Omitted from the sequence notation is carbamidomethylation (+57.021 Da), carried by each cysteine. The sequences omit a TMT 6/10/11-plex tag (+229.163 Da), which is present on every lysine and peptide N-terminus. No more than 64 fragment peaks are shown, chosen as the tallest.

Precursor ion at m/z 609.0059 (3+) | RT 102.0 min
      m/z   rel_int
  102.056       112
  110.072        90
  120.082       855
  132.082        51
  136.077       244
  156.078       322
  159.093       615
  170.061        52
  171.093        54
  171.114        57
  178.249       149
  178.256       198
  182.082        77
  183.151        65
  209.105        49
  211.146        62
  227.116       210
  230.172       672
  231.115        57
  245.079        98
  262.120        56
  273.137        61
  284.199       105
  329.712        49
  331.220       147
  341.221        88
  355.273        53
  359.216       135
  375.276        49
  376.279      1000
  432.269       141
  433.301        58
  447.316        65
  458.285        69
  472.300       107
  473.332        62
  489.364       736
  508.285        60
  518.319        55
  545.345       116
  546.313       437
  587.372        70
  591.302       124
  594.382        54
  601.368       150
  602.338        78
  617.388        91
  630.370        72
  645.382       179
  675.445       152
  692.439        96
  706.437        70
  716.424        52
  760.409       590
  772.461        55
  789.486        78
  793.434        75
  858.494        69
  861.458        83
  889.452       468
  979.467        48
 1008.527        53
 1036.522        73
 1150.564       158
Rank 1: TTNVDEFNWLK - very high, 99%
PTMs: only the fixed ones
Molecular formula: C78[13C]8H131N17[15N]2O24
Calculated mass: 1823.9823 Da
Mass error: +7.4 ppm
Intensity explained: 65%
Bonds covered: 10 of 10
Species: Desulfitobacterium hafniense
Neutral mass: 1823.996 Da
Order not fixed by the main ion series: none
Peak annotations: 376.279: y1 +K | 489.364: y2 +L | 675.445: y3 +W | 789.486: y4 +N | 331.220: b1 +T | 432.269: b2 +T | 546.313: b3 +N | 645.382: b4 +V | 760.409: b5 +D | 889.452: b6 +E | 1036.522: b7 +F | 1150.564: b8 +N | 329.712: y3-NH3^2 | 772.461: y4-NH3 | 518.319: a3 | 617.388: a4 | 861.458: a6 | 1008.527: a7 | 245.079: internal DE | 262.120: internal FN | 102.056: E immonium | 120.082: F immonium | 159.093: W immonium | 230.172: cleaved tag

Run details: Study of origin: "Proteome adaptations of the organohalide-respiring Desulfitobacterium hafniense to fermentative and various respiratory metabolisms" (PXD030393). The sample analysed here came from Desulfitobacterium hafniense DCB-2. Conditions of this sample: strain: DCB-2; material: cells; extract: OFF-Gel peptide fraction; fraction: 01. Enzyme: trypsin. Spectra were acquired by HCD fragmentation; the instrument was Orbitrap Fusion Lumos.